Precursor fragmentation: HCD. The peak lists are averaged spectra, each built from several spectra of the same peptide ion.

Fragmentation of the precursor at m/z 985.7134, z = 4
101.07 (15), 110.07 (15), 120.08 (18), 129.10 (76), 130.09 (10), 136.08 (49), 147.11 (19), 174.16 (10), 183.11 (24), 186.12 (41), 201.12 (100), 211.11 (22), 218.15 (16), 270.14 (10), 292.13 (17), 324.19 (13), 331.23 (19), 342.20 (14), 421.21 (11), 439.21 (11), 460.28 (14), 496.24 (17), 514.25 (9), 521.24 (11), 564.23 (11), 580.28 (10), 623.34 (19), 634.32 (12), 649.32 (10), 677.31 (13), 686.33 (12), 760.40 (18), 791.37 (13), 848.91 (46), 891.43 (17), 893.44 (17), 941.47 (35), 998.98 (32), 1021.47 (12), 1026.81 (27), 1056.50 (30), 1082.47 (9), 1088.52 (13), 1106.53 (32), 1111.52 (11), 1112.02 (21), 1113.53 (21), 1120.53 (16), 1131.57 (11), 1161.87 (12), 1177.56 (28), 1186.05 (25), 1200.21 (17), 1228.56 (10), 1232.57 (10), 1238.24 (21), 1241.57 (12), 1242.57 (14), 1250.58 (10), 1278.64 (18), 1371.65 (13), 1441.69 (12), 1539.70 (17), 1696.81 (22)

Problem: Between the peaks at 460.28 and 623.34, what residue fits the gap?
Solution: The observed gap, 163.06, agrees with the residue mass of tyrosine (Y), 163.06.

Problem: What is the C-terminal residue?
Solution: It is lysine (K).

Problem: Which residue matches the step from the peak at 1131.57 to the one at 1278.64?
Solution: Peak-to-peak difference 147.07; matches phenylalanine (F), residue mass 147.07.

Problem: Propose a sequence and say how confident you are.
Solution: EVIDGYGKPATFYQMQDN[+0.9840]GKPVEGHASQMHYELAK [secure, 99%]

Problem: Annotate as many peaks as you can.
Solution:
101.07 → immonium Q
110.07 → immonium H
120.08 → immonium F
129.10 → y1-H2O+
130.09 → y1-NH3+
136.08 → immonium Y
147.11 → y1+
186.12 → GK internal
201.12 → a2+
211.11 → b2-H2O+
218.15 → y2+
270.14 → PAT internal
292.13 → YQ internal
324.19 → b3-H2O+
331.23 → y3+
342.20 → b3+
439.21 → b4-H2O+
460.28 → y4+
496.24 → b5-H2O+
514.25 → b5+
580.28 → y10-H2O++
623.34 → y5+
649.32 → a6+
677.31 → b6+
686.33 → y12++
760.40 → y6+
791.37 → y14-H2O++
848.91 → y15++
891.43 → y7+
941.47 → y17++
998.98 → y18++
1026.81 → y27+++
1056.50 → y19++
1088.52 → y29+++
1106.53 → y9+
1111.52 → y20-H2O++
1112.02 → y20-NH3++
1120.53 → y20++
1131.57 → b11+
1161.87 → y31+++
1177.56 → y10+
1186.05 → y21++
1200.21 → y32+++
1241.57 → b33+++
1278.64 → b12+
1371.65 → y12+
1441.69 → b13+
1539.70 → y27++
1696.81 → y15+